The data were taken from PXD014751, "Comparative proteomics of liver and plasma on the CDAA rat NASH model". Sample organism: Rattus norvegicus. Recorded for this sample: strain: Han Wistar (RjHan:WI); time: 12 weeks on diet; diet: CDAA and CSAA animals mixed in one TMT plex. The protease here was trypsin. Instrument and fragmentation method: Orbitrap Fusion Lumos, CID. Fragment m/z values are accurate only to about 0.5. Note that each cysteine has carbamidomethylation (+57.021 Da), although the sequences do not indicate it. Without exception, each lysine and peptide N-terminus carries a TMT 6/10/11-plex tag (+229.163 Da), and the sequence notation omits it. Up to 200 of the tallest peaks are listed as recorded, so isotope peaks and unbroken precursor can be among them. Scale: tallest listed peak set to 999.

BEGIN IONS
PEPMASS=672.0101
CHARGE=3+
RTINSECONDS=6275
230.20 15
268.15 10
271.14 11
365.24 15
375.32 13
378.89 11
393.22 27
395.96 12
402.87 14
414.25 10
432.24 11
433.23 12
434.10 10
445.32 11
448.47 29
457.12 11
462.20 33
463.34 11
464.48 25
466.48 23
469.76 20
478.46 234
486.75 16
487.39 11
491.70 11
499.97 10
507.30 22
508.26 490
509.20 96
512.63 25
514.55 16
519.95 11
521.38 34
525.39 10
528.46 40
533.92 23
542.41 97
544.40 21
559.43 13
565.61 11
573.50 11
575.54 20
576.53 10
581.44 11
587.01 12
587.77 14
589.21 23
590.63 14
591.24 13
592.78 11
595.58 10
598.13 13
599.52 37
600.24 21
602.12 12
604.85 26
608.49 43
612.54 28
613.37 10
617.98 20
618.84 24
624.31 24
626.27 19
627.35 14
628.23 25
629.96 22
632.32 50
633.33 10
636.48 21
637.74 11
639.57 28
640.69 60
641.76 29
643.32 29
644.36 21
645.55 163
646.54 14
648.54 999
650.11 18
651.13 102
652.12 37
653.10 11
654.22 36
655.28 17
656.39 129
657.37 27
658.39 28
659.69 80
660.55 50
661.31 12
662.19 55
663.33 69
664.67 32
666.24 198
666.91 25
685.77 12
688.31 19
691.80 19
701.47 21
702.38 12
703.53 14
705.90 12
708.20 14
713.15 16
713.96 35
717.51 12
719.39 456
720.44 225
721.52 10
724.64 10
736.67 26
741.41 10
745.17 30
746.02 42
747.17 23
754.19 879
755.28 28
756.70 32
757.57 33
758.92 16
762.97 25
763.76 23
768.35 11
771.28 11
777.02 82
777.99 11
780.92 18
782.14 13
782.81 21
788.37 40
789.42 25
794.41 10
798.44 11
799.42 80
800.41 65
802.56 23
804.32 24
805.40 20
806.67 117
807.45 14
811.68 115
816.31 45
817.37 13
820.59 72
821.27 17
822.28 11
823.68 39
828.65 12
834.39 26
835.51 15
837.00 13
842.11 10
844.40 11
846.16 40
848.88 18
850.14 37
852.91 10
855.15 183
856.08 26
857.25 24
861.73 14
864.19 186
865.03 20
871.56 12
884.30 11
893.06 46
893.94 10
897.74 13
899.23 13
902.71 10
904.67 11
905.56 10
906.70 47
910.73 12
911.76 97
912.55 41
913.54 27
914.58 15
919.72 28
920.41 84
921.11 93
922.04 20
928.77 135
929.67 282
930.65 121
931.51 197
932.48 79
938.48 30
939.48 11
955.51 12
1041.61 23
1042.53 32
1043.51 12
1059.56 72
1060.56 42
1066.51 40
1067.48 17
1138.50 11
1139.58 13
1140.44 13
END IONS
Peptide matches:
1. YDYQRQPDSGISSIR | 99%
Calculated mass: 2013.0119 Da
Error: -1.7 ppm
Matched intensity: 50%
Bond coverage: 11 of 14
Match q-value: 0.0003
Precursor neutral mass: 2013.008 Da
Order taken from the database: Y3-Q4, G10-I11
Annotation: 462.20 y(4) | 632.32 y(6) | 719.39 y(7) | 834.39 y(8) | 931.51 y(9) | 1059.56 y(10) | 754.19 y(13)²⁺ | 393.22 b(1) | 508.26 b(2) | 799.42 b(4) | 478.46 b(5)²⁺ | 542.41 b(6)²⁺ | 648.54 b(8)²⁺ | 777.02 b(11)²⁺ | 864.19 b(13)²⁺ | 920.41 b(14)²⁺ | 855.15 b(13)-H2O²⁺ | 911.76 b(14)-H2O²⁺ | 643.32 a(3) | 811.68 y(14)²⁺ or b(12)-H2O²⁺ | 666.24 precursor-H2O³⁺ | 463.34 y(4) isotope | 509.20 b(2) isotope | 633.33 y(6) isotope | 835.51 y(8) isotope | 932.48 y(9) isotope | 1060.56 y(10) isotope